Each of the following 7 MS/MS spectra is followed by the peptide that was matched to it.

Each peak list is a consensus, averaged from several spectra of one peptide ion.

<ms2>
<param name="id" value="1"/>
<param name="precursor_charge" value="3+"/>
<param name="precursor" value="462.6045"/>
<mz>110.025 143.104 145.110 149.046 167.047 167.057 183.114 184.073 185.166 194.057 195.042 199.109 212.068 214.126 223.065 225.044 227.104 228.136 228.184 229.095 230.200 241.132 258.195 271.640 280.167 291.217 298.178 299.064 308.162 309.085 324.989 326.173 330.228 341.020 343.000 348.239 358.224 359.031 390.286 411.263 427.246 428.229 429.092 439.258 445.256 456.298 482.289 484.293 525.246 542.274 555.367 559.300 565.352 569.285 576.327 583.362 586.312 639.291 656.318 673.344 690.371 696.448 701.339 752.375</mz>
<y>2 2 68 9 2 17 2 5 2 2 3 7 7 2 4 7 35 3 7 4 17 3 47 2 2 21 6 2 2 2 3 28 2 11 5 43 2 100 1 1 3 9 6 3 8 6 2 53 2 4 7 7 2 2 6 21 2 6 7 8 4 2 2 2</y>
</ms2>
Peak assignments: {"intact tag": 145.110, "a1": 230.200, "b1": 258.195, "y1": 291.217, "PEV-H2O internal": 308.162, "PEV internal": 326.173, "y2-H2O": 330.228, "y2": 348.239, "PEVI internal": 439.258, "y3-NH3": 445.256, "a3": 456.298, "b3": 484.293, "a4": 555.367, "y4-NH3": 559.300, "b4-H2O": 565.352, "y4": 576.327, "b4": 583.362, "y5-NH3": 673.344, "y5": 690.371, "b5": 696.448}
Top hit: (+144.10)-IPEVINNNGK(+144.10)
Est. probability: 99%
Chemical formula: C55[13C]6H104N16[15N]2O18
Order not shown by the fragments: P2-E3

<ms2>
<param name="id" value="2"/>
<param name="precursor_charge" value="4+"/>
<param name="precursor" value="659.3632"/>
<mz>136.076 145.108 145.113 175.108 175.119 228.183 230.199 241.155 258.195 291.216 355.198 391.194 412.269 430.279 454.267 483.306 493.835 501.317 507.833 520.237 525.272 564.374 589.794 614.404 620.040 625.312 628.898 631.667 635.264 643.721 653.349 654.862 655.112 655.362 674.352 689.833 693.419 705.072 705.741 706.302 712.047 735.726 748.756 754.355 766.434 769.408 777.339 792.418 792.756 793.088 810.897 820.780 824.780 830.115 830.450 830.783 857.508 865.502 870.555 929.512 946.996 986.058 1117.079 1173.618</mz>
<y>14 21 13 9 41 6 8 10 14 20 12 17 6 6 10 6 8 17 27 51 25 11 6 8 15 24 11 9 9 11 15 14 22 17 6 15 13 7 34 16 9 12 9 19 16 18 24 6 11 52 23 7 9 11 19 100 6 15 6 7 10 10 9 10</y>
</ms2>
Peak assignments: {"intact tag": 145.108, "y1": 175.119, "a1": 230.199, "b1": 258.195, "y3": 391.194, "b3-H2O": 412.269, "b3": 430.279, "b4-H2O": 483.306, "b4": 501.317, "b7^2": 507.833, "y4": 520.237, "y8^2": 525.272, "b8^2": 564.374, "y9^2": 589.794, "b5": 614.404, "b13^3": 620.040, "y10^2": 625.312, "b9^2": 628.898, "y14^3": 631.667, "y5": 635.264, "b14^3": 643.721, "precursor-H2O^4": 654.862, "precursor-NH3^4": 655.112, "precursor-NH3^4 iso1": 655.362, "y15^3": 674.352, "y11^2": 689.833, "b10^2": 693.419, "b16^3": 705.741, "y6": 706.302, "y16^3": 712.047, "y17^3": 735.726, "b17^3": 748.756, "y12^2": 754.355, "y18^3": 769.408, "y7": 777.339, "y19^3": 793.088, "y13^2": 810.897, "b19^3": 820.780, "y14^2": 946.996}
Top hit: (+144.10)-LATALQK(+144.10)LEEAEK(+144.10)AADESER
Est. probability: 99%
Chemical formula: C104[13C]9H192N29[15N]3O39
Order not shown by the fragments: S18-E19

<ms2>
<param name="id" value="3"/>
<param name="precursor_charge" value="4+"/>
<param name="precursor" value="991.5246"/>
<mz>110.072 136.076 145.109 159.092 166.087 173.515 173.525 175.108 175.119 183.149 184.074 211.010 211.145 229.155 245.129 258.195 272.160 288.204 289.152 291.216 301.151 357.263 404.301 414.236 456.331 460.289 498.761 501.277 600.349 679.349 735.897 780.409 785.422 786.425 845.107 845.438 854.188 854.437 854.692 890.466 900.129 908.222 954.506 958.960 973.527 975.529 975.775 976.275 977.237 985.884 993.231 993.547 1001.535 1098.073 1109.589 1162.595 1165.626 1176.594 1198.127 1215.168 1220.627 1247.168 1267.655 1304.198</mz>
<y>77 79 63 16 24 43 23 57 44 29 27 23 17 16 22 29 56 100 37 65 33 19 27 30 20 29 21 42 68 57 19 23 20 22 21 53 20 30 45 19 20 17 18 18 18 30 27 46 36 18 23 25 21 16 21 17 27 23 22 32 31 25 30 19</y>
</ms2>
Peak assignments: {"H immonium": 110.072, "Y immonium": 136.076, "intact tag": 145.109, "y1": 175.119, "b1": 258.195, "GIT internal": 272.160, "y2": 288.204, "b3": 460.289, "b11^2": 679.349, "b12^2": 735.897, "b13^2": 785.422, "y18^2": 973.527, "precursor-CH4SO^4": 975.529, "precursor-CH4SO^4 iso1": 975.775, "y23-CH4SO^2": 1215.168, "b10": 1220.627, "y23^2": 1247.168}
Top hit: (+144.10)-LTTPTYGDLNHLVSLTM(+15.99)SGITTSLRFPGQLNADLR
Est. probability: 90%
Chemical formula: C171[13C]3H284N47[15N]O55S
Order not shown by the fragments: P4-N10, S14-M17, S18-D33

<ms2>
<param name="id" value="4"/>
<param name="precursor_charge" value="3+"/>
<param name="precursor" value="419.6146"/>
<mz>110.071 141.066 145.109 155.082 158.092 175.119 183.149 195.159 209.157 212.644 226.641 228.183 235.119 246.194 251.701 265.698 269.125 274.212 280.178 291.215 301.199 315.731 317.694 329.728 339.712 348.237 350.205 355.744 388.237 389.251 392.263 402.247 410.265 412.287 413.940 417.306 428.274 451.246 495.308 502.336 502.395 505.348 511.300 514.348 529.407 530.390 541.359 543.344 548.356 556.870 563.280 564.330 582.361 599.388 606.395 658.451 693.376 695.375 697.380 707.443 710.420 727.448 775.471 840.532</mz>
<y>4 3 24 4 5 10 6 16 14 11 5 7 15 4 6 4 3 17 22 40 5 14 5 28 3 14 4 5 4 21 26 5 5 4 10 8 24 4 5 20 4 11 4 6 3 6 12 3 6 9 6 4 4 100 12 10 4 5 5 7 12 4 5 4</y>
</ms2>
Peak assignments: {"intact tag": 145.109, "y1-NH3": 158.092, "y1": 175.119, "b1^2": 209.157, "b2^2": 265.698, "b3^2": 329.728, "y3": 389.251, "precursor-NH3^3": 413.940, "b1": 417.306, "y4": 502.336, "a2": 502.395, "b2": 530.390, "y5-NH3": 582.361, "y5": 599.388, "b3": 658.451, "y6-NH3": 710.420, "y6": 727.448, "y7": 840.532}
Top hit: (+144.10)-K(+144.10)IQPIITR
Est. probability: 99%
Chemical formula: C52[13C]6H105N15[15N]2O13
Order not shown by the fragments: I6-T7

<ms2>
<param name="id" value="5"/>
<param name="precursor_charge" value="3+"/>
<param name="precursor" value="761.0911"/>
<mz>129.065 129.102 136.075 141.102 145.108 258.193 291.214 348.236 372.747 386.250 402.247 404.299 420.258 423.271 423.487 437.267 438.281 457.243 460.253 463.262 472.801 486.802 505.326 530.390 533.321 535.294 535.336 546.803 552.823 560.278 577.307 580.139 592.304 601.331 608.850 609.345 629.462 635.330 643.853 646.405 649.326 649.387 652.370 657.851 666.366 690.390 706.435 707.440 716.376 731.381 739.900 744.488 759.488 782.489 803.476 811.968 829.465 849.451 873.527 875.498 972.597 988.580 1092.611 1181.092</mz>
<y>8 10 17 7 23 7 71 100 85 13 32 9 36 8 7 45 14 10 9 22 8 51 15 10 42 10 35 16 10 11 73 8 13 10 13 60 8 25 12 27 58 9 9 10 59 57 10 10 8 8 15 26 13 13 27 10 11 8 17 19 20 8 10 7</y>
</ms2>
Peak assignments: {"intact tag": 145.108, "b1": 258.193, "y1": 291.214, "y2": 348.236, "b4^2": 372.747, "y6^2": 402.247, "b5^2": 437.267, "y3": 463.262, "b6^2": 486.802, "b2": 530.390, "y4-NH3": 560.278, "y4": 577.307, "b8^2": 609.345, "b3": 629.462, "b9-NH3^2": 657.851, "b9^2": 666.366, "y5": 690.390, "b10-NH3^2": 731.381, "b10^2": 739.900, "b4": 744.488, "y6": 803.476, "b5": 873.527, "b6": 972.597}
Top hit: (+144.10)-LK(+144.10)VDEVMNNFLINDGK(+144.10)
Est. probability: 99%
Chemical formula: C93[13C]9H169N24[15N]3O29S
Order not shown by the fragments: M7-N8

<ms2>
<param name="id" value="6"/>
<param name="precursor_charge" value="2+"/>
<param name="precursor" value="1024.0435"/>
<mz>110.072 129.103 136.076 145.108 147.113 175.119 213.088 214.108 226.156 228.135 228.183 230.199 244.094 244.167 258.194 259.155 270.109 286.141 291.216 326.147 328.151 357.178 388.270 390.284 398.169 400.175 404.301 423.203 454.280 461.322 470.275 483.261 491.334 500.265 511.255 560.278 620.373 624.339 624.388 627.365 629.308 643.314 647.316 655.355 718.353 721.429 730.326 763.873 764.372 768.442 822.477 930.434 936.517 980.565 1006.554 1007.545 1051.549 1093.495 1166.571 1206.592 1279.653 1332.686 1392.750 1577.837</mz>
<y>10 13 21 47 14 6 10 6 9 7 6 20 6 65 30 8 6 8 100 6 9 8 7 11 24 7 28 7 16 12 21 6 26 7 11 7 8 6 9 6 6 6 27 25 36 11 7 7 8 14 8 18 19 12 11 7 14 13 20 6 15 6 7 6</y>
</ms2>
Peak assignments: {"intact tag": 145.108, "a1": 230.199, "b1": 258.194, "PDG internal": 270.109, "y1": 291.216, "PDGQ internal": 398.169, "y2": 404.301, "b3": 470.275, "y3": 491.334, "PDGQI internal": 511.255, "y4": 620.373, "PDGQII internal": 624.339, "a5": 627.365, "b5": 655.355, "y5": 721.429, "b6": 768.442, "y6": 822.477, "y7": 936.517, "y8": 1051.549, "y9": 1166.571, "y10": 1279.653, "y11": 1392.750, "y13": 1577.837}
Top hit: (+144.10)-LPDGQIIDDNTTESLK(+144.10)
Est. probability: 99%
Chemical formula: C82[13C]6H147N21[15N]2O32
Order not shown by the fragments: P2-D3, G4-Q5

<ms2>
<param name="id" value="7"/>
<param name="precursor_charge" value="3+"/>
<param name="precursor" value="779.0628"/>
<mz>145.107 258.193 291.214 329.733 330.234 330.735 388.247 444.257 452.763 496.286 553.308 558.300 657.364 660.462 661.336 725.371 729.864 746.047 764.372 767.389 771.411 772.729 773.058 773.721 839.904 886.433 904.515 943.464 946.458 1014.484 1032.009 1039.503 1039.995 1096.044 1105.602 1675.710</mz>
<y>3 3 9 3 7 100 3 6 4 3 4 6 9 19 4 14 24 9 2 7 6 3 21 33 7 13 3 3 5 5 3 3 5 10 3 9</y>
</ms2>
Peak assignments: {"intact tag": 145.107, "b1": 258.193, "y1": 291.214, "y3^2": 330.735, "y4^2": 388.247, "b3": 444.257, "y5^2": 452.763, "y6^2": 496.286, "y7^2": 553.308, "b4": 558.300, "b5": 657.364, "y3": 660.462, "y9^2": 661.336, "y11^2": 725.371, "b6": 771.411, "precursor-H2O^3": 773.058, "y13^2": 839.904, "b7": 886.433, "y5": 904.515, "b8": 943.464, "y15^2": 946.458, "b9": 1014.484, "y17^2": 1039.503, "y17^2 iso1": 1039.995, "y7": 1105.602, "b15": 1675.710}
Top hit: (+144.10)-LGENVNDGASENSEDPK(+144.10)K(+144.10)
Est. probability: 99%
Chemical formula: C88[13C]9H159N26[15N]3O37
Order not shown by the fragments: G2-E3, S10-E11, P16-K17

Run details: This sample is of Plasmodium falciparum origin. Fragment ions were generated by HCD.